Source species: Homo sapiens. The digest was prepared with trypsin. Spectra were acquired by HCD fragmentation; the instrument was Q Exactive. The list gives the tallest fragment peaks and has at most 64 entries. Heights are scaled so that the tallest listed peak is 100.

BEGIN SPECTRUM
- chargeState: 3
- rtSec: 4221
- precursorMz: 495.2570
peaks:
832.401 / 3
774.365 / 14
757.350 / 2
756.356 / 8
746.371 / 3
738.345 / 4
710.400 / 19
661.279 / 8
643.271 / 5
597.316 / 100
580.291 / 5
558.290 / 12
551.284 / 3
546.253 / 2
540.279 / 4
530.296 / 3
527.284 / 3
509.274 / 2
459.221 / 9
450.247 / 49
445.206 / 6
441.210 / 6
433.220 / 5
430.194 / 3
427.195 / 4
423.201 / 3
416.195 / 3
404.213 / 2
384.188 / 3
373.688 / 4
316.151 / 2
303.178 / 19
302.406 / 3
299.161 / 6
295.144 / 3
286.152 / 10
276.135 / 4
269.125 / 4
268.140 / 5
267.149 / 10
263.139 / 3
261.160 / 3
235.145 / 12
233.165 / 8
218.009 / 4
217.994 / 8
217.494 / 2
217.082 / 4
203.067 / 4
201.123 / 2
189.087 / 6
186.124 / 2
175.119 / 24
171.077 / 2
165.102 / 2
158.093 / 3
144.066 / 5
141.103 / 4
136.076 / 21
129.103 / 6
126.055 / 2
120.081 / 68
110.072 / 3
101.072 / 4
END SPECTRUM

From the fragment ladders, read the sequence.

The precursor sits at m/z 495.2570 with charge 3+, so the neutral mass is 1482.749 Da.

Stepping through the y ions from the C-terminus, beginning from water plus a proton (19.018):
y1 175.119: +156.101 = R
y2 303.178: +128.059 = Q
y3 450.247: +147.069 = F
y4 597.316: +147.069 = F
y5 710.400: +113.084 = L/I
From the final y ion to the full peptide (MH+): 773.36 = a gap of unknown composition

From a start of one proton (1.007), the b ions read from the N-terminal end:
b2 217.082: +216.075 = a gap consistent with D + T, or E + S
b ion 459.221: +242.139 = a gap consistent with E + L/I, or K + N
b ion 546.253: +87.032 = S
b ion 661.279: +115.026 = D
b ion 774.365: +113.086 = L/I

These steps get as far as <gap 216.075><gap 242.139>SDLLFFQR, leaving the gaps open. L stands for leucine or isoleucine, which have the same mass.

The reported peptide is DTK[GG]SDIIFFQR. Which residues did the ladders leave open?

DT accounts for the 216.075 gap (calc. 216.075).
K[GG] accounts for the 242.139 gap (calc. 242.138).
Whole peptide: calculated 1482.747 Da, measured 1482.749.

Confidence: 99%
Fragment annotation: 101.072 is imm. Q, 120.081 is imm. F, 158.093 is y1-NH3, 175.119 is y1, 189.087 is a2, 203.067 is internal SD, 217.082 is b2, 233.165 is internal IF-CO, 261.160 is internal IF, 267.149 is internal FF-CO, 276.135 is internal FQ, 286.152 is y2-NH3, 295.144 is internal FF, 299.161 is y4²⁺, 303.178 is y2, 316.151 is internal SDI, 423.201 is internal FFQ, 427.195 is internal K[GG]SD-H2O, 433.220 is y3-NH3, 441.210 is b3-H2O, 445.206 is internal K[GG]SD, 450.247 is y3, 459.221 is b3, 546.253 is b4, 558.290 is internal K[GG]SDI, 580.291 is y4-NH3, 597.316 is y4, 643.271 is b5-H2O, 661.279 is b5, 710.400 is y5, 746.371 is a6, 756.356 is b6-H2O, 774.365 is b6